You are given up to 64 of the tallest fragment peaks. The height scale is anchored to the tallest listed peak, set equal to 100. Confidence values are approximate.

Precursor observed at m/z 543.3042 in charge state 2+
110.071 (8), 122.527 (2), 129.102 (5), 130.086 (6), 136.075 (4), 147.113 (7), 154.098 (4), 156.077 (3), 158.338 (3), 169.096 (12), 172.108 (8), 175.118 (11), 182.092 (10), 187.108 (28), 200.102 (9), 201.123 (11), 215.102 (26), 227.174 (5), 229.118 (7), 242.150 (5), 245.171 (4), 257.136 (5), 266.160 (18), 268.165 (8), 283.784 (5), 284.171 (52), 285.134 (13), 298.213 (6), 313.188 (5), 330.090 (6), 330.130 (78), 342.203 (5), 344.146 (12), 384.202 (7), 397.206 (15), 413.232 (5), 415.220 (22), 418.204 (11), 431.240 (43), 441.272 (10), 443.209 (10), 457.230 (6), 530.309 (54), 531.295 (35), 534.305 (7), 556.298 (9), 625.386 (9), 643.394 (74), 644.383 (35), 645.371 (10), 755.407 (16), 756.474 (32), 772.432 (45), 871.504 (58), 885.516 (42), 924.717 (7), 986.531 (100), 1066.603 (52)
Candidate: VDDIIVFHK 99%
Mods: none; Molecular formula: C51H80N12O14; Theoretical neutral mass: 1084.5917 Da; Error: +2.0 ppm; Matched intensity: 64%; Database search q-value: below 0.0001; Source protein: ATP-dependent Clp protease ATP-binding subunit ClpC (clpC, Q99W78); Location: 705-713; Observed mass: 1084.594 Da
Peak labels: {"y8": 986.531, "b3": 330.130, "y5": 643.394, "y7": 871.504, "y4": 530.309, "y2": 284.171, "y3": 431.240, "y6": 756.474, "a2": 187.108, "b2": 215.102, "a4": 415.220, "y2-H2O": 266.160, "FH internal": 285.134, "DDI internal": 344.146, "DI-CO internal": 201.123, "DIIV internal": 441.272, "b4": 443.209, "b5": 556.298, "immonium H": 110.071, "y1": 147.113, "VFH internal": 384.202, "DI internal": 229.118, "y1-NH3": 130.086, "DDII internal": 457.230, "DII internal": 342.203, "y3-H2O": 413.232, "y1-H2O": 129.102, "II internal": 227.174}

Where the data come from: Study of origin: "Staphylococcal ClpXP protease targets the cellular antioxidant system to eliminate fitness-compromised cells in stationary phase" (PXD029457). Biological source: Staphylococcus aureus. Digested with trypsin. The experiment used Orbitrap Fusion Lumos as its mass spectrometer.